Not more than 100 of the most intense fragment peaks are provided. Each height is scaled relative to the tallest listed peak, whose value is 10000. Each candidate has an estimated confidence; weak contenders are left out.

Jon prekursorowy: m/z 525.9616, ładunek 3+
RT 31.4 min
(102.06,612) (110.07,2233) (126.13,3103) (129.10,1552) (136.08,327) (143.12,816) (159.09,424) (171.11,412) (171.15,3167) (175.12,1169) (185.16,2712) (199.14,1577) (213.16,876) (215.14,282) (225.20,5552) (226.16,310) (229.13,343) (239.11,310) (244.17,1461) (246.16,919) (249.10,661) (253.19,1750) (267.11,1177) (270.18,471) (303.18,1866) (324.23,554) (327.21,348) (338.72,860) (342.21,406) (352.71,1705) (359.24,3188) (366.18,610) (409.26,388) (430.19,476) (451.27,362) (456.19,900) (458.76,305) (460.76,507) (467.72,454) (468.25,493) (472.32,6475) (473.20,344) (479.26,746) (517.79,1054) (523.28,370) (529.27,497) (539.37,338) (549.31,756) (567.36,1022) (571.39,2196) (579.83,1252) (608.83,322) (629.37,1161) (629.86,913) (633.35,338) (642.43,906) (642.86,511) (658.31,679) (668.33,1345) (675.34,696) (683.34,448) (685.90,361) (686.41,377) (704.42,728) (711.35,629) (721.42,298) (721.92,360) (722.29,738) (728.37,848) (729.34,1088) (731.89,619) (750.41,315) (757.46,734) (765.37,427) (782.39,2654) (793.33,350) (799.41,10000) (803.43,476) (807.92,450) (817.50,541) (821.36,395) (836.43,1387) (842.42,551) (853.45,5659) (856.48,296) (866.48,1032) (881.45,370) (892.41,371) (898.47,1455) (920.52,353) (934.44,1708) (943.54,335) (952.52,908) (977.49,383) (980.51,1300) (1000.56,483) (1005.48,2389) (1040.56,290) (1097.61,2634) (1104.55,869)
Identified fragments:
m/z 102.06: Imm-E
m/z 110.07: Imm-H
m/z 159.09: Imm-W
m/z 175.12: y1
m/z 185.16: a2
m/z 213.16: b2
m/z 229.13: y2-NH3
m/z 246.16: y2
m/z 342.21: y3-NH3
m/z 359.24: y3
m/z 366.18: internal-VEH
m/z 451.27: a4
m/z 456.19: internal-PGWD
m/z 467.72: b8^2
m/z 472.32: y4
m/z 479.26: b4
m/z 549.31: y10^2
m/z 571.39: y5
m/z 608.83: y11-H2O^2
m/z 642.43: y6
m/z 731.89: y13^2
m/z 757.46: y7
m/z 934.44: b8
m/z 943.54: y8
m/z 977.49: a9
m/z 1000.56: y9
m/z 1005.48: b9
m/z 1097.61: y10
m/z 1104.55: b10
Top candidate: LVEHPGWDAVILAR
Confidence in the match: confident
Other contenders: -
Mods: none
Chemical formula: C73H114N20O19
Theoretical neutral mass: 1574.8569 Da
Precursor mass error: +3.8 ppm
Bonds covered: 12 of 13
Source protein: Hydroxymethylbilane synthase (Amuc_0090, B2ULP1)
Residues: 163-176
Residues the ladder does not order: E3-H4
Another precursor seems to contribute: KGDEVEAIVLEIKKEDQR (4+), giving y2 303.18, b5 529.27, b6 658.31, y5 675.34, b7 729.34, y6 803.43, b8 842.42

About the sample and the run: This sample is of Akkermansia muciniphila ATCC BAA-835 origin. Sample details: strain: MucT (ATCC BAA-835); material: cells; medium: basal medium; treatment: vehicle control; time: 12 h. Digestion: trypsin. Spectra from Orbitrap Exploris 480, fragmentation method HCD.